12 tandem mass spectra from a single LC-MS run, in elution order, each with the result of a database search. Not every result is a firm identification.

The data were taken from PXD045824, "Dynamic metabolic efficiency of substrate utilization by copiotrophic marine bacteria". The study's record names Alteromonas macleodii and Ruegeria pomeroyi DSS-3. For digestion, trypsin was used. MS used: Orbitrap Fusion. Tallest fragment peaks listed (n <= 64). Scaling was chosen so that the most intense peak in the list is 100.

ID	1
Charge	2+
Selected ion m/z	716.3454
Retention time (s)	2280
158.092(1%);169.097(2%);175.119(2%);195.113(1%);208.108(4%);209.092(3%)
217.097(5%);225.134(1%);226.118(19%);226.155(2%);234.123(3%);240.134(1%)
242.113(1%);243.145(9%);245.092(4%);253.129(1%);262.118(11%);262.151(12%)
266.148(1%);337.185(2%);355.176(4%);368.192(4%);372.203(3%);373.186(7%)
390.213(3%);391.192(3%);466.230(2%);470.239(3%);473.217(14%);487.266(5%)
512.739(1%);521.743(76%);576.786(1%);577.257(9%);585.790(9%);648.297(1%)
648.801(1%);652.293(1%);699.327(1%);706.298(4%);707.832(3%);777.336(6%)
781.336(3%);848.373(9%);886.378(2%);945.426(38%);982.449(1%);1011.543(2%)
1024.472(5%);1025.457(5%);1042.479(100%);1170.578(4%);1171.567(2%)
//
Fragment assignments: 175.119 is y1 +R | 262.151 is y2 +S | 391.192 is y3 +E | 577.257 is y5 +GE | 706.298 is y6 +E | 777.336 is y7 +A | 848.373 is y8 +A | 945.426 is y9 +P | 473.217 is y9²⁺ | 1042.479 is y10 +P | 521.743 is y10²⁺ | 1170.578 is y11 +K | 585.790 is y11²⁺ | 262.118 is b2 +FN | 390.213 is b3 +K | 487.266 is b4 +P | 158.092 is y1-NH3 | 1025.457 is y10-NH3 | 576.786 is y11-H2O²⁺ | 245.092 is b2-NH3 | 372.203 is b3-H2O | 373.186 is b3-NH3 | 470.239 is b4-NH3 | 1024.472 is b10-NH3 | 512.739 is b10-NH3²⁺ | 234.123 is a2 | 707.832 is precursor-NH3²⁺ | 169.097 is internal-PA | 195.113 is internal-PP | 226.155 is internal-KP | 240.134 is internal-PAA | 243.145 is internal-NK | 266.148 is internal-PPA | 337.185 is internal-PPAA | 466.230 is internal-PPAAE
Rank 1: FNKPPAAEGEESR
Probability correct: 0.99
Could also be: none
Elemental formula: C61H94N18O22 | Theoretical neutral mass: 1430.6790 Da | Intensity explained: 86% | Cleavages seen: 10 of 12 | Residues the ladder does not order: F1-N2, G9-E10

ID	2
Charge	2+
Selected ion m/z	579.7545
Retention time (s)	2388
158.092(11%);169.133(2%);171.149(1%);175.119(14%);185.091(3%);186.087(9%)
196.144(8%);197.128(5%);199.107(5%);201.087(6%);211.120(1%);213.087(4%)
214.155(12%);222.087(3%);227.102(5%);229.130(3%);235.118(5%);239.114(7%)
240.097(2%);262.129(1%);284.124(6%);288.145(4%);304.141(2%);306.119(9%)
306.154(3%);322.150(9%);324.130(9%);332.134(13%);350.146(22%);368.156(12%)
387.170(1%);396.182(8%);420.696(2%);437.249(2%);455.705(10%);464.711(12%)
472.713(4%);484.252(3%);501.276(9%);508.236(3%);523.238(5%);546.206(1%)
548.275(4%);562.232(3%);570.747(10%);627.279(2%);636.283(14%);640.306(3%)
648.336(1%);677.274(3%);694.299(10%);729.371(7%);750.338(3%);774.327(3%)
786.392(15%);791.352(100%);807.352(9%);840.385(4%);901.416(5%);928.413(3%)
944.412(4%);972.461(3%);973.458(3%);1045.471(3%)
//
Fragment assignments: 175.119 is y1 +R | 508.236 is y4 +MMA | 694.299 is y6 +DA | 791.352 is y7 +P | 396.182 is y7²⁺ | 928.413 is y8 +H | 464.711 is y8²⁺ | 368.156 is b3 +ETH | 158.092 is y1-NH3 | 229.130 is y2-NH3 | 677.274 is y6-NH3 | 774.327 is y7-NH3 | 455.705 is y8-H2O²⁺ | 213.087 is b2-H2O | 350.146 is b3-H2O | 570.747 is precursor-H2O²⁺ | 211.120 is internal-TH-CO | 235.118 is internal-HP | 239.114 is internal-TH | 284.124 is internal-PDA | 546.206 is internal-PDAMM
Rank 1: ETHPDAMMAR
Probability correct: 0.99
Could also be: none
Elemental formula: C46H75N15O16S2 | Theoretical neutral mass: 1157.4958 Da | Intensity explained: 53% | Cleavages seen: 5 of 9 | Residues the ladder does not order: E1-T2, D5-A6, M7-A9
Another precursor seems to contribute: QIPEPETHGSDASSQR, 3+, precursor 580.27. Ions: 548.275 is y5 | 750.338 is y7 | 944.412 is y9 | 1045.471 is y10

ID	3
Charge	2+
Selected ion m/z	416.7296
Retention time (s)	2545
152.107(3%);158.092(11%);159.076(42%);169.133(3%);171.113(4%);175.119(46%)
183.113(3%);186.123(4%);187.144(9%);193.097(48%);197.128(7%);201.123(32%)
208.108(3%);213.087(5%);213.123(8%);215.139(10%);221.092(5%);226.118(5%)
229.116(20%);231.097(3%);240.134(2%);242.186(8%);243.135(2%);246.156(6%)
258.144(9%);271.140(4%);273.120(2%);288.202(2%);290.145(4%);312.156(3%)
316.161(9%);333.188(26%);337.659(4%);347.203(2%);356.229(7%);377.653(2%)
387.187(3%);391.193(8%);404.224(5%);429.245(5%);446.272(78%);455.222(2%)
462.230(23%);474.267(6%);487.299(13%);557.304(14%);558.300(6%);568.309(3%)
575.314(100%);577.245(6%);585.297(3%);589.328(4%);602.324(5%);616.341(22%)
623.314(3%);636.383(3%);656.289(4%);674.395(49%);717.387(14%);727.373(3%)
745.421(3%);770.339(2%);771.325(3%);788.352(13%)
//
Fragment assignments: 175.119 is y1 +R | 246.156 is y2 +A | 333.188 is y3 +S | 446.272 is y4 +L | 575.314 is y5 +E | 745.421 is y7 +AV | 159.076 is b2 +SA | 258.144 is b3 +V | 387.187 is b4 +E | 158.092 is y1-NH3 | 316.161 is y3-NH3 | 429.245 is y4-NH3 | 557.304 is y5-H2O | 240.134 is b3-H2O | 171.113 is internal-AV | 183.113 is internal-LS-H2O | 201.123 is internal-LS | 215.139 is internal-EL-CO | 229.116 is internal-VE | 243.135 is internal-EL
Rank 1: SAVELSAR
Probability correct: 0.99
Could also be: none
Elemental formula: C34H61N11O13 | Theoretical neutral mass: 831.4450 Da | Intensity explained: 55% | Cleavages seen: 7 of 7 | Residues the ladder does not order: none

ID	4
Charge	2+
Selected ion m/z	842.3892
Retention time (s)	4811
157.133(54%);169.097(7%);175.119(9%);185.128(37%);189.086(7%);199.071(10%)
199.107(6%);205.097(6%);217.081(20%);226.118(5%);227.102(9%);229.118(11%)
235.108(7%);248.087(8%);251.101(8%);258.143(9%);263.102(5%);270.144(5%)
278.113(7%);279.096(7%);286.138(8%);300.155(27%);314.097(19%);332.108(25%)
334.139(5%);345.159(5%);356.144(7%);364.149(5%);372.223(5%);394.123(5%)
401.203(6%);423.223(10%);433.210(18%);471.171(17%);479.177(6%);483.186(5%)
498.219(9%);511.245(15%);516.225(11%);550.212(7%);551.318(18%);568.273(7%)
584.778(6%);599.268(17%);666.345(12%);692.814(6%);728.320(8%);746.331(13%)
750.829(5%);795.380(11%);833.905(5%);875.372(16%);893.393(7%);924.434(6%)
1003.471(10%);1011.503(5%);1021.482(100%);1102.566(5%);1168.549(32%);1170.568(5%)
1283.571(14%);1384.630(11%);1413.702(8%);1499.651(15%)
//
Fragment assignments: 423.223 is y3 +FEK | 551.318 is y4 +K | 666.345 is y5 +D | 795.380 is y6 +E | 924.434 is y7 +E | 1021.482 is y8 +P | 511.245 is y8²⁺ | 1168.549 is y9 +F | 584.778 is y9²⁺ | 1283.571 is y10 +D | 1384.630 is y11 +T | 692.814 is y11²⁺ | 1499.651 is y12 +D | 185.128 is b2 +AL | 300.155 is b3 +D | 401.203 is b4 +T | 516.225 is b5 +D | 258.143 is y2-H2O | 1003.471 is y8-H2O | 498.219 is b5-H2O | 157.133 is a2 | 189.086 is internal-DT-CO | 199.071 is internal-DT-H2O | 199.107 is internal-PE-CO | 217.081 is internal-DT | 227.102 is internal-PE | 229.118 is internal-LD | 235.108 is internal-DF-CO | 263.102 is internal-DF | 314.097 is internal-DTD-H2O | 332.108 is internal-DTD | 356.144 is internal-PEE | 364.149 is internal-TDF | 471.171 is internal-PEED | 479.177 is internal-DTDF | 599.268 is internal-PEEDK | 746.331 is internal-PEEDKF
Rank 1: ALDTDFPEEDKFEK
Probability correct: 0.99
Could also be: none
Elemental formula: C75H110N16O28 | Theoretical neutral mass: 1682.7675 Da | Intensity explained: 76% | Cleavages seen: 10 of 13 | Residues the ladder does not order: A1-L2, F12-K14

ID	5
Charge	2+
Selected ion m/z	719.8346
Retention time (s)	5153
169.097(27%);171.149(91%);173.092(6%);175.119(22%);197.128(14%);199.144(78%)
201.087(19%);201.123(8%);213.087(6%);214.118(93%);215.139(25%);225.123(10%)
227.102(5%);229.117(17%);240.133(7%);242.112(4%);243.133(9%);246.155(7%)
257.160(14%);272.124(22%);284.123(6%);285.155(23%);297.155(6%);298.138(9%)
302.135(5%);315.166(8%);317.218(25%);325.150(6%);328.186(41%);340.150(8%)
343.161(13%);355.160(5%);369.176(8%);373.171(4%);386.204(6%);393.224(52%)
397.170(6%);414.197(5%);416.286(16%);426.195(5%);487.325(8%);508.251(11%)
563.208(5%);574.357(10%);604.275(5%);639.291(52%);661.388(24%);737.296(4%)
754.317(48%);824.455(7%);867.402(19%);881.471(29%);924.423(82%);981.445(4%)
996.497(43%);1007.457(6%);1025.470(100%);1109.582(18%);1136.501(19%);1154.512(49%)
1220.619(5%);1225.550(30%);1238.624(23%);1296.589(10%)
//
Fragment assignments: 175.119 is y1 +R | 246.155 is y2 +A | 393.224 is y3 +F | 508.251 is y4 +D | 639.291 is y5 +M | 754.317 is y6 +D | 867.402 is y7 +L | 924.423 is y8 +G | 1025.470 is y9 +T | 1154.512 is y10 +E | 1225.550 is y11 +A | 1296.589 is y12 +A | 214.118 is b3 +AAA | 285.155 is b4 +A | 414.197 is b5 +E | 737.296 is y6-NH3 | 1007.457 is y9-H2O | 1136.501 is y10-H2O | 604.275 is y11-H2O²⁺ | 257.160 is a4 | 386.204 is a5 | 173.092 is internal-AE-CO | 201.087 is internal-AE | 201.123 is internal-LD-CO | 229.117 is internal-LD | 272.124 is internal-AAE | 284.123 is internal-AET-H2O | 302.135 is internal-AET | 343.161 is internal-AAAE | 373.171 is internal-AAET
Rank 1: AAAAETGLDMDFAR
Probability correct: 0.99
Could also be: none
Elemental formula: C60H95N17O22S | Theoretical neutral mass: 1437.6558 Da | Intensity explained: 56% | Cleavages seen: 12 of 13 | Residues the ladder does not order: none

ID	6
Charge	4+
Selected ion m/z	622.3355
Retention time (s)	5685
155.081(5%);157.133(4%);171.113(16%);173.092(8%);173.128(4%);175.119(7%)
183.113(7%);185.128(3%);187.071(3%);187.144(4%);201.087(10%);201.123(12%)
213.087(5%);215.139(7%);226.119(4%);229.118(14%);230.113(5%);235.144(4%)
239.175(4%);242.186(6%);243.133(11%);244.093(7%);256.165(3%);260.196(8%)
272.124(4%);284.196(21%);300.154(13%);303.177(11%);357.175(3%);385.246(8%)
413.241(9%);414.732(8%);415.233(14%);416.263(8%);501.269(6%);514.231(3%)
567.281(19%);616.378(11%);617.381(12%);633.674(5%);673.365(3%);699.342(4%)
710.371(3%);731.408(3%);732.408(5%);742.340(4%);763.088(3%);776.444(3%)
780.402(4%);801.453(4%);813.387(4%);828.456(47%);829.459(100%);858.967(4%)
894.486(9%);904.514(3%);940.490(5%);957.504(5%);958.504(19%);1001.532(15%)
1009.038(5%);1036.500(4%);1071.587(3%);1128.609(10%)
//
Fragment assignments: 904.514 is y8 | 801.453 is y14²⁺ | 858.967 is y15²⁺ +D | 894.486 is y16²⁺ +A | 958.504 is y17²⁺ +Q | 1009.038 is y18²⁺ +T | 229.118 is b2 +LD | 300.154 is b3 +A | 357.175 is b4 +G | 1001.532 is y9-H2O | 501.269 is y9-H2O²⁺ | 201.123 is a2
Rank 1: LDAGLTQADLAERLDKPQSFVAK
Probability correct: 0.90
Could also be: none
Elemental formula: C109H180N30O36 | Theoretical neutral mass: 2485.3177 Da | Intensity explained: 18% | Cleavages seen: 9 of 22 | Residues the ladder does not order: L1-D2, L10-D15, K16-K23
Another precursor seems to contribute: LGLEPDSLIGAR, 2+, precursor 620.85. Ions: 171.113 is b2 | 175.119 is y1 | 284.196 is b3 | 303.177 is y3 | 413.241 is b4 | 416.263 is y4 | 616.378 is y6 | 731.408 is y7 | 828.456 is y8 | 957.504 is y9

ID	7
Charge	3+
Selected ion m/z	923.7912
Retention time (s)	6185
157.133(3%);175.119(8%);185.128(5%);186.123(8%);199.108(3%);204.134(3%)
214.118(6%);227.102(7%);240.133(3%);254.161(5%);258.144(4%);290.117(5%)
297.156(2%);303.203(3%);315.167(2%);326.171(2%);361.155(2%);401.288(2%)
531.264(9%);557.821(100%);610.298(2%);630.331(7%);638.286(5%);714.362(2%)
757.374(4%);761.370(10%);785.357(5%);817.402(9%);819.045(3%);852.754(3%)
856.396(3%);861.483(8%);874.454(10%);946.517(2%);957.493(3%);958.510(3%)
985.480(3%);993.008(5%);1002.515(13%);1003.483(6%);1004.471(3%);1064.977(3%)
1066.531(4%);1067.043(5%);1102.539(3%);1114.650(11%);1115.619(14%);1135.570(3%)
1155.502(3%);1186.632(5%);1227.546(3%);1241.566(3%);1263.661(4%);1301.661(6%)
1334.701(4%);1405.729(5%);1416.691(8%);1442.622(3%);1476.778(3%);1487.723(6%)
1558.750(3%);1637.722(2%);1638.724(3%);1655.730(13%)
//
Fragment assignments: 175.119 is y1 +R | 401.288 is y3 +LL | 861.483 is y7 | 1114.650 is y9 +PR | 557.821 is y9²⁺ | 957.493 is y18²⁺ | 993.008 is y19²⁺ +A | 1066.531 is y20²⁺ +F | 852.754 is y24³⁺ | 214.118 is b2 +NV | 315.167 is b3 +T | 638.286 is b6 +ADH | 785.357 is b7 +F | 856.396 is b8 +A | 1241.566 is b13 | 1655.730 is b17 | 1003.483 is b20²⁺ +PRP | 297.156 is b3-H2O | 1637.722 is b17-H2O | 1638.724 is b17-NH3 | 186.123 is a2 | 610.298 is a6 | 254.161 is internal-PR | 714.362 is internal-PRPYAE
Rank 1: NVTADHFAGAAADEVADPRPYAELLR
Probability correct: 0.90
Could also be: none
Elemental formula: C121H185N35O40 | Theoretical neutral mass: 2768.3518 Da | Intensity explained: 52% | Cleavages seen: 11 of 25 | Residues the ladder does not order: N1-V2, A4-H6, G9-D13, E14-D17, P18-R19, Y21-E23
Another precursor seems to contribute: TGMAADDALQLMVNQNR, 2+, precursor 924.44. Ions: 290.117 is b3 | 361.155 is b4 | 531.264 is y4 | 630.331 is y5 | 761.370 is y6 | 874.454 is y7 | 1002.515 is y8 | 1186.632 is y10 | 1301.661 is y11 | 1416.691 is y12 | 1487.723 is y13

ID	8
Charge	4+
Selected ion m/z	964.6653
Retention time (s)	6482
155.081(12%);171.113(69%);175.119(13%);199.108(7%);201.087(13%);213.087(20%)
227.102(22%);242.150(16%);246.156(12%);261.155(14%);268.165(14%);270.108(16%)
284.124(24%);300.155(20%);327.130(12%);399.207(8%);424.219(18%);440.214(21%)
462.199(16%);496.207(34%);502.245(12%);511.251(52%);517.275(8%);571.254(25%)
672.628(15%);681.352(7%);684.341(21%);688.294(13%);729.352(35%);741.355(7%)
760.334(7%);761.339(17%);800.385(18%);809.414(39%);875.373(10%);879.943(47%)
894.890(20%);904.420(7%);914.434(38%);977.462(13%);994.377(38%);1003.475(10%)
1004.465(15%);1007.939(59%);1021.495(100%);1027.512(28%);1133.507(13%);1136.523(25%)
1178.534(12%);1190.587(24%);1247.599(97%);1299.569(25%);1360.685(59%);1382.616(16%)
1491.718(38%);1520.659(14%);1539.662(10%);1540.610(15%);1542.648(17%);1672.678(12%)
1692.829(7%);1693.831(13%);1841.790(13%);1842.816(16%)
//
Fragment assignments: 261.155 is y2 +NK | 424.219 is y3 +Y | 681.352 is y5 +KE | 809.414 is y7 +GA | 1021.495 is y9 +PD | 511.251 is y9²⁺ | 1136.523 is y10 +D | 760.334 is y13²⁺ +GYY | 894.890 is y16²⁺ +GPD | 1007.939 is y18²⁺ +PE | 171.113 is b2 +VA | 300.155 is b3 +E | 1841.790 is b16 | 1003.475 is y9-H2O | 1004.465 is y9-NH3 | 502.245 is y9-H2O²⁺ | 270.108 is internal-GPD | 284.124 is internal-PEG | 327.130 is internal-GPDG | 399.207 is internal-GMLP | 496.207 is internal-PEGPD
Rank 1: VAEC(cam)GFDVFERDDGMLPEGPDGYYDPDGAKEYNK
Probability correct: 0.90
Could also be: none
Elemental formula: C168H239N41O60S2 | Theoretical neutral mass: 3854.6352 Da | Intensity explained: 39% | Cleavages seen: 11 of 33 | Residues the ladder does not order: V1-A2, C4-L16, P17-E18, G19-D21, G22-Y24, P26-D27, G28-A29, K30-E31, N33-K34

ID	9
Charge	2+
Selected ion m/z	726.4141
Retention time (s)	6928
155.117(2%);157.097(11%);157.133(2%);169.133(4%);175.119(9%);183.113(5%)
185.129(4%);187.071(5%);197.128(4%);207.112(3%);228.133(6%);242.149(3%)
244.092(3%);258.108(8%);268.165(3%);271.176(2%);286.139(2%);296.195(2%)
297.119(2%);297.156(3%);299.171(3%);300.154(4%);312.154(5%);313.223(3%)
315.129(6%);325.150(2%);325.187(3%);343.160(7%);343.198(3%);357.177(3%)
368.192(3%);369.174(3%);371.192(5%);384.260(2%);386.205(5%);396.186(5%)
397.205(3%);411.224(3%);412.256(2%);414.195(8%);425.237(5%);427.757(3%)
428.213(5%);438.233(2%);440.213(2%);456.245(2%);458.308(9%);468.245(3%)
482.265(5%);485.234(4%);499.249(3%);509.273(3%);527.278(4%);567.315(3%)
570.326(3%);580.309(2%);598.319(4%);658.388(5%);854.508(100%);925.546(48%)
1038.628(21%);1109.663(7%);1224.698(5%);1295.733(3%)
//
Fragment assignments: 175.119 is y1 +R | 458.308 is y4 +AVI | 658.388 is y6 +AE | 854.508 is y8 +PV | 427.757 is y8²⁺ | 925.546 is y9 +A | 1038.628 is y10 +L | 1109.663 is y11 +A | 1224.698 is y12 +D | 1295.733 is y13 +A | 157.097 is b2 +GV | 228.133 is b3 +A | 343.160 is b4 +D | 414.195 is b5 +A | 527.278 is b6 +L | 598.319 is b7 +A | 271.176 is y2-NH3 | 570.326 is y5-NH3 | 325.150 is b4-H2O | 396.186 is b5-H2O | 509.273 is b6-H2O | 580.309 is b7-H2O | 386.205 is a5 | 157.133 is internal-AL-CO | 169.133 is internal-PV-CO | 185.129 is internal-AL | 187.071 is internal-AD | 197.128 is internal-PV | 258.108 is internal-ADA | 268.165 is internal-APV | 286.139 is internal-VAD | 300.154 is internal-DAL | 357.177 is internal-VADA | 371.192 is internal-ADAL | 397.205 is internal-PVAE | 468.245 is internal-PVAEA | 567.315 is internal-PVAEAV
Rank 1: GVADALAPVAEAVIR
Probability correct: 0.99
Could also be: none
Elemental formula: C64H110N18O20 | Theoretical neutral mass: 1450.8144 Da | Intensity explained: 79% | Cleavages seen: 9 of 14 | Residues the ladder does not order: G1-V2, P8-V9, A10-E11, A12-I14

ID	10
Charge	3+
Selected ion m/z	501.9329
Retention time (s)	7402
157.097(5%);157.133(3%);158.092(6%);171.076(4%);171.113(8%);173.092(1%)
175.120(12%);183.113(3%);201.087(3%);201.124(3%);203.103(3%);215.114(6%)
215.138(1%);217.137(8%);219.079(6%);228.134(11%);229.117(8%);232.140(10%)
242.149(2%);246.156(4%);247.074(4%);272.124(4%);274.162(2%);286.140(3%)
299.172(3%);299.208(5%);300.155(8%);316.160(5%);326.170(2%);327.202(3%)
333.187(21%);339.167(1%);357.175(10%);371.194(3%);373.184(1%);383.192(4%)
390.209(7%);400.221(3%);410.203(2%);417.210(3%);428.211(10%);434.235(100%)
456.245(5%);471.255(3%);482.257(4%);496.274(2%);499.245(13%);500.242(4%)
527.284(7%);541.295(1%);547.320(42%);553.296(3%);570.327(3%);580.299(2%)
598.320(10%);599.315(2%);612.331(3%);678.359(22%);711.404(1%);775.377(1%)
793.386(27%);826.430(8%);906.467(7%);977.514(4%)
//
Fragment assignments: 175.120 is y1 +R | 232.140 is y2 +G | 333.187 is y3 +T | 434.235 is y4 +T | 547.320 is y5 +I | 274.162 is y5²⁺ | 678.359 is y6 +M | 793.386 is y7 +D | 906.467 is y8 +L | 977.514 is y9 +A | 171.113 is b2 +VA | 228.134 is b3 +G | 327.202 is b4 +V | 456.245 is b5 +E | 527.284 is b6 +A | 598.320 is b7 +A | 711.404 is b8 +L | 826.430 is b9 +D | 158.092 is y1-NH3 | 215.114 is y2-NH3 | 316.160 is y3-NH3 | 417.210 is y4-NH3 | 775.377 is y7-H2O | 299.208 is a4 | 570.327 is a7 | 157.097 is internal-GV | 173.092 is internal-EA-CO | 201.087 is internal-EA | 201.124 is internal-VE-CO | 203.103 is internal-TT | 215.138 is internal-IT | 219.079 is internal-DM-CO | 229.117 is internal-VE | 247.074 is internal-DM | 272.124 is internal-EAA | 286.140 is internal-GVE | 300.155 is internal-VEA | 357.175 is internal-AGVE | 371.194 is internal-VEAA
Rank 1: VAGVEAALDMITTGR
Probability correct: 0.99
Could also be: none
Elemental formula: C63H110N18O22S | Theoretical neutral mass: 1502.7763 Da | Intensity explained: 81% | Cleavages seen: 13 of 14 | Residues the ladder does not order: V1-A2

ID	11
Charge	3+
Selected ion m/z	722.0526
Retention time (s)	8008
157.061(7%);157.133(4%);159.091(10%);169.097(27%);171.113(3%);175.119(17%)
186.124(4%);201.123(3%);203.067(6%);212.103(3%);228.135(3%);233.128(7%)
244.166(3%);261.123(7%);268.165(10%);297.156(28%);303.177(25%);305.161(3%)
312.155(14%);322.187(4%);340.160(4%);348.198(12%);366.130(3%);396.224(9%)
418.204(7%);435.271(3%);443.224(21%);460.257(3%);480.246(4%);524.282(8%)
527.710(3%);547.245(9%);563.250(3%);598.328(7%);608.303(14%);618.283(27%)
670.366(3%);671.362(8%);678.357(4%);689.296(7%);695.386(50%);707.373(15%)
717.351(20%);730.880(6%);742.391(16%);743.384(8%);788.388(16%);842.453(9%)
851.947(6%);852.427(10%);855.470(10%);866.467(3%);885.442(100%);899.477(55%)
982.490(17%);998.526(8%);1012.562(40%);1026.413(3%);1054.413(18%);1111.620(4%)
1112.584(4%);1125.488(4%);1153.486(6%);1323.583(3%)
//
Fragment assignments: 175.119 is y1 +R | 303.177 is y3 +AG | 418.204 is y4 +D | 547.245 is y5 +E | 618.283 is y6 +A | 717.351 is y7 +V | 788.388 is y8 +A | 885.442 is y9 +P | 443.224 is y9²⁺ | 998.526 is y10 +L | 312.155 is b3 +(pyro)-QVT | 480.246 is b5 +PA | 608.303 is b6 +Q | 707.373 is b7 +V | 982.490 is b9 +QF | 169.097 is internal-PA | 171.113 is internal-AV | 201.123 is internal-VT | 228.135 is internal-QV | 268.165 is internal-PAV | 297.156 is internal-PAQ | 396.224 is internal-PAQV | 460.257 is internal-QFAL | 524.282 is internal-PAQVQ
Rank 1: (pyro)-QVTPAQVQFALLPAVAEDAGR
Probability correct: 0.99
Could also be: none
Elemental formula: C97H154N26O30 | Theoretical neutral mass: 2163.1324 Da | Intensity explained: 52% | Cleavages seen: 14 of 20 | Residues the ladder does not order: Q1-T3, P4-A5, Q8-F9, A10-L11, A19-G20

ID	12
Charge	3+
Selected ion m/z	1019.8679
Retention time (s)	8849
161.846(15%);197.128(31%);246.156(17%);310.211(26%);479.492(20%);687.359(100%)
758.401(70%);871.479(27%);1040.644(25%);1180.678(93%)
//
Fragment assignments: 687.359 is y6 | 758.401 is y7 +A | 871.479 is y8 +I | 1180.678 is y11 +PVL | 197.128 is internal-PV | 310.211 is internal-PVL
Rank 1: MAAGLANDLASTLLM(ox)ATDTPVLIAPAMNVR
Probability correct: 0.35
Could also be: M(ox)AAGLANDLASTLLMATDTPVLIAPAMNVR (prob. 0.25)
Localization is not certain.